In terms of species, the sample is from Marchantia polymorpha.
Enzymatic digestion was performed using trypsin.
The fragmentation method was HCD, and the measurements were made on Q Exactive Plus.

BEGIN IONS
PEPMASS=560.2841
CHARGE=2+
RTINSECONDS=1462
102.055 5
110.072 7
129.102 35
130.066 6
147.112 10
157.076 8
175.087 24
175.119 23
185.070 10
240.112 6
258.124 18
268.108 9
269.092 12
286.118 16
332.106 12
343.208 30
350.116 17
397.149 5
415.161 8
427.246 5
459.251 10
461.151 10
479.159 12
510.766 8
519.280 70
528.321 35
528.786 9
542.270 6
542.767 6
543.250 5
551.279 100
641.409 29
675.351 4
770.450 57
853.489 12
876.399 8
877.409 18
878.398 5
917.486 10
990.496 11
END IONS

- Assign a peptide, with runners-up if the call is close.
  W[Oxidation]M[Oxidation]EIGKPAR (confidence 90%)

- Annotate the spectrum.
  551.279,p-H2O(2+)
770.450,y7
528.321,y5
343.208,y3
641.409,y6
175.087,a1
175.119,y1
350.116,b2
286.118,b2-CH4SO
332.106,b2-H2O
853.489,y8-CH4SO
479.159,b3
461.151,b3-H2O
917.486,y8
459.251,y8(2+)
415.161,b3-CH4SO
427.246,y8-CH4SO(2+)
102.055,imm(E)

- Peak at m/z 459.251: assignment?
  The peak at m/z 459.251 is assigned to y8(2+), which represents the last 8 residues (MEIGKPAR), charge 2+.

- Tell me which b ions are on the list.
  b2 and b3.

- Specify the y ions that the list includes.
  y1, y3, y5, y6, y7 and y8.

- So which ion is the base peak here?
  The annotation at m/z 551.279 is p-H2O(2+), which stands for the whole peptide after loss of water.